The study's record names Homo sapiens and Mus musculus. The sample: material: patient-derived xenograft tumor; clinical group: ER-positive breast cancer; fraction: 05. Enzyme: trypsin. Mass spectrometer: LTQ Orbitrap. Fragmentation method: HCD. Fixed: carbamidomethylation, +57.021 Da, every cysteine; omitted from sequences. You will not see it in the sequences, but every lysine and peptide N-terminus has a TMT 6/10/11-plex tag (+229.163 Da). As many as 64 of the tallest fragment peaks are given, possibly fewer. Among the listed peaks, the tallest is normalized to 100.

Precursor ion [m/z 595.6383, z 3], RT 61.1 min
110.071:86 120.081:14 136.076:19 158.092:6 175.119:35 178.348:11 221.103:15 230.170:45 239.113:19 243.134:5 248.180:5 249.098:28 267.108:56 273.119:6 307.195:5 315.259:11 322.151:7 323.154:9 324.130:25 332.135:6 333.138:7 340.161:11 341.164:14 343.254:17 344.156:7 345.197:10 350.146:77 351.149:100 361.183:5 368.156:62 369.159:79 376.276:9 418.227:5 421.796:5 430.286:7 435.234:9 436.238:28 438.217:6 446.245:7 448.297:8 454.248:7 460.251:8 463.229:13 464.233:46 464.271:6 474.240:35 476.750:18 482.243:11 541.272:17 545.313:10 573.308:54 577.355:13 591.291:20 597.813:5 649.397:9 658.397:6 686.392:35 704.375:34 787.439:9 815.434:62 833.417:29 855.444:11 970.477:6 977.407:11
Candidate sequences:
- DEVLEHELMVADR	high
Mods: only the fixed ones
Molecular formula: C73[13C]4H126N19[15N]O26S
Cleavages seen: 11 of 12
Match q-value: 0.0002
Protein match: Microspherule protein 1 (MCRS1, Q96EZ8)
Location: 298-310
Organism: Homo sapiens
Precursor neutral mass: 1783.893 Da
Stretches of unproven order: A11-D12
Fragment matches: 175.119 = y1; 361.183 = y3; 460.251 = y4; 591.291 = y5; 704.375 = y6; 833.417 = y7; 970.477 = y8; 345.197 = b1; 474.240 = b2; 573.308 = b3; 686.392 = b4; 815.434 = b5; 476.750 = b6(2+); 541.272 = b7(2+); 597.813 = b8(2+); 158.092 = y1-17; 273.119 = y2-17; 344.156 = y3-17; 446.245 = a2; 545.313 = a3; 658.397 = a4; 787.439 = a5; 110.071 = imm H; 230.170 = cleaved tag